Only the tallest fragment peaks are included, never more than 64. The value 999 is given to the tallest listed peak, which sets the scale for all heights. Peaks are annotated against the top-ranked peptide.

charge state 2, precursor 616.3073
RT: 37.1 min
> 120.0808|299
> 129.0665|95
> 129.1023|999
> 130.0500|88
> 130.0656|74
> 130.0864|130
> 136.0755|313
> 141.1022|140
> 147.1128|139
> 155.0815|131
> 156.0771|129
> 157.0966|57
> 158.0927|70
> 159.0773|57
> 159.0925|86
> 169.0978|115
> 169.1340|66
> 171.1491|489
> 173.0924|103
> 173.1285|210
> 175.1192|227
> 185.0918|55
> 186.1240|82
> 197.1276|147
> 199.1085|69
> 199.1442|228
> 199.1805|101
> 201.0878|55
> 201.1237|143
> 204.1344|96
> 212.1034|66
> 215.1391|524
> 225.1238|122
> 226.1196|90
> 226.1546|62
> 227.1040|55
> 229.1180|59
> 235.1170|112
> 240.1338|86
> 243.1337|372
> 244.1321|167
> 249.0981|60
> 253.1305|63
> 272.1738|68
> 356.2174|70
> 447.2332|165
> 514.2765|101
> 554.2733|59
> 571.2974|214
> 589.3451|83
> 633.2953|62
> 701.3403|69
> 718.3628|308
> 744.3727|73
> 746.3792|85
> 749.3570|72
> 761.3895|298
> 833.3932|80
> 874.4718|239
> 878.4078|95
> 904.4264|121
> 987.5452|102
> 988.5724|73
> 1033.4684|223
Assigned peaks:
y4	514.28
y5	571.30
y6	718.36
y7	833.39
y8	904.43
y9	1033.47
b2	199.14
y5-NH3	554.27
y6-NH3	701.34
a2	171.15
immonium F	120.08
Top hit: VVEADFGPQRN
Reliability: confident, 99%
Mods: none
Intensity explained: 23%
Bonds covered: 6 of 10
Order not shown by the fragments: P8-N11
Another precursor seems to contribute: ELIIGDRQTGK (2+), giving y1 147.11, y2 204.13, b2 243.13, b3 356.22, y5 589.35, y7 761.39, y8 874.47

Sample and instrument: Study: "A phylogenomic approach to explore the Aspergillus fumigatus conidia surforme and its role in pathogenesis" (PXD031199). Sample details: material: conidial surface peptides (trypsin shaving); medium: potato dextrose agar. The protein sample was treated with trypsin for digestion. The instrument in this experiment was Q Exactive HF.